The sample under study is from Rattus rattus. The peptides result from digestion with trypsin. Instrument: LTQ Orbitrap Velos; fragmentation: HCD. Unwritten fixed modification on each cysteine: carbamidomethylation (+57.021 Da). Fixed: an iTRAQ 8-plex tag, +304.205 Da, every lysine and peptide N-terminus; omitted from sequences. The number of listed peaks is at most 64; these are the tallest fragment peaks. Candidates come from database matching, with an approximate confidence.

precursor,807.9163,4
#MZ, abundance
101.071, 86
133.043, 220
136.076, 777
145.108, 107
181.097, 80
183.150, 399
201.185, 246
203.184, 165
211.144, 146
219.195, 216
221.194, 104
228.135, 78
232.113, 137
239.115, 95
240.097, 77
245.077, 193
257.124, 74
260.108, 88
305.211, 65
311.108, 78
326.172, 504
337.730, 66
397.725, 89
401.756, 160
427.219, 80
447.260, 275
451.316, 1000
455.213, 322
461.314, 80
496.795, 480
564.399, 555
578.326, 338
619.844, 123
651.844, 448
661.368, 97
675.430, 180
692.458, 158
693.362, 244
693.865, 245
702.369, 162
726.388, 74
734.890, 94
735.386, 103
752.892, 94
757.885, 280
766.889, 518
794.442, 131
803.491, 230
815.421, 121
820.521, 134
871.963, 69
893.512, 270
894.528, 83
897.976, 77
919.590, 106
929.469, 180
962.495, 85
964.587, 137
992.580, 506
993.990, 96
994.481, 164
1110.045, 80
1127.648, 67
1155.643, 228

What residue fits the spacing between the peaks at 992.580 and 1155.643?
The two peaks differ by 163.063; this matches tyrosine (Y), residue mass 163.063.

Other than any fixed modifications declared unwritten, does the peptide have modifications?
Yes, this peptide carries oxidation on M8.

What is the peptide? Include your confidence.
1. RGFEVVYM[Oxidation]TEPIDEYCVQQLK	very high, 99%

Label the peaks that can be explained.
y1 +K at 451.32; y2 +L at 564.40; y3 +Q at 692.46; y4 +Q at 820.52; y5 +V at 919.59; b1 +R at 461.31; b4 +GFE at 794.44; b4 2+ at 397.73; b5 +V at 893.51; b5 2+ at 447.26; b6 +V at 992.58; b6 2+ at 496.80; b7 +Y at 1155.64; b7 2+ at 578.33; b8 2+ +M[Oxidation] at 651.84; b9 2+ +T at 702.37; b10 2+ +E at 766.89; b11 2+ +P at 815.42; b12 2+ +I at 871.96; b13 2+ +D at 929.47; b14 2+ +E at 993.99; y3-NH3 at 675.43; y4-NH3 at 803.49; y15-H2O 2+ at 1110.05; b9-H2O 2+ at 693.36; b10-H2O 2+ at 757.89; a6 at 964.59; a7 at 1127.65; int PI-CO at 183.15; int PI at 211.14; int VQ at 228.14; int CV-CO at 232.11; int DE at 245.08; int QQ at 257.12; int CV at 260.11; int YM[Oxidation] at 311.11; int PID at 326.17; int EPID at 455.21; Imm-Q at 101.07; Imm-C(cam) at 133.04; Imm-Y at 136.08; intact tag at 305.21; b9-H2O 2+ 13C at 693.87; b5 13C at 894.53; b14 2+ 13C at 994.48